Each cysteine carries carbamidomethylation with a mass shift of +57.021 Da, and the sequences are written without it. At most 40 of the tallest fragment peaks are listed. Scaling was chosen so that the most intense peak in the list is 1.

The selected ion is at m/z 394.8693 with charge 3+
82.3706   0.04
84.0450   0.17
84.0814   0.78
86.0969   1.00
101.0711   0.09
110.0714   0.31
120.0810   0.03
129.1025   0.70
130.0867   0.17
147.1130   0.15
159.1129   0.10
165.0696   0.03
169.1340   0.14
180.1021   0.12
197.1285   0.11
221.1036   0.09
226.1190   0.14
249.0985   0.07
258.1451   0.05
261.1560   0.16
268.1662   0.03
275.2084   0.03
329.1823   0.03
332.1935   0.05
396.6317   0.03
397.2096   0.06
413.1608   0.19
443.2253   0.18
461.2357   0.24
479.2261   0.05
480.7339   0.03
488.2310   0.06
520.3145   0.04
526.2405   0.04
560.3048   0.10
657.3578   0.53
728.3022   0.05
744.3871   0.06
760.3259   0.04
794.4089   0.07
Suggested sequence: IM(ox)QHPVAENK
Posterior probability: 0.99
Other candidates: nothing close
Modified residues: oxidation on M2; Calculated mass: 1181.5863 Da; Error: -0.2 ppm; Intensity explained: 80%; Bonds covered: 7 of 9; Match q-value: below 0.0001; Neutral mass: 1181.586 Da; Stretches of unproven order: I1-Q3
Annotation:
82.3706   0.04 (n/a)
84.0450   0.17 (imm. E-H2O)
84.0814   0.78 (imm. K-NH3)
86.0969   1.00 (imm. L/I)
101.0711   0.09 (imm. Q)
110.0714   0.31 (imm. H)
120.0810   0.03 (n/a)
129.1025   0.70 (y1-H2O+)
130.0867   0.17 (y1-NH3+)
147.1130   0.15 (y1+)
159.1129   0.10 (n/a)
165.0696   0.03 (n/a)
169.1340   0.14 (n/a)
180.1021   0.12 (n/a)
197.1285   0.11 (b2-CH4SO+)
221.1036   0.09 (n/a)
226.1190   0.14 (n/a)
249.0985   0.07 (n/a)
258.1451   0.05 (n/a)
261.1560   0.16 (y2+)
268.1662   0.03 (internal-PVA)
275.2084   0.03 (n/a)
329.1823   0.03 (y6++)
332.1935   0.05 (n/a)
396.6317   0.03 (n/a)
397.2096   0.06 (b7++)
413.1608   0.19 (internal-M(ox)QH)
443.2253   0.18 (y4-H2O+)
461.2357   0.24 (y4+)
479.2261   0.05 (n/a)
480.7339   0.03 (n/a)
488.2310   0.06 (n/a)
520.3145   0.04 (n/a)
526.2405   0.04 (b4+)
560.3048   0.10 (y5+)
657.3578   0.53 (y6+)
728.3022   0.05 (n/a)
744.3871   0.06 (n/a)
760.3259   0.04 (n/a)
794.4089   0.07 (y7+)

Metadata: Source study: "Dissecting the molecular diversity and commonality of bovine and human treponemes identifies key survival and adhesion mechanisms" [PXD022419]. Sample details: organism: Treponema phagedenis; material: cell pellet. Protein digestion was performed with trypsin. The instrument used was Q Exactive.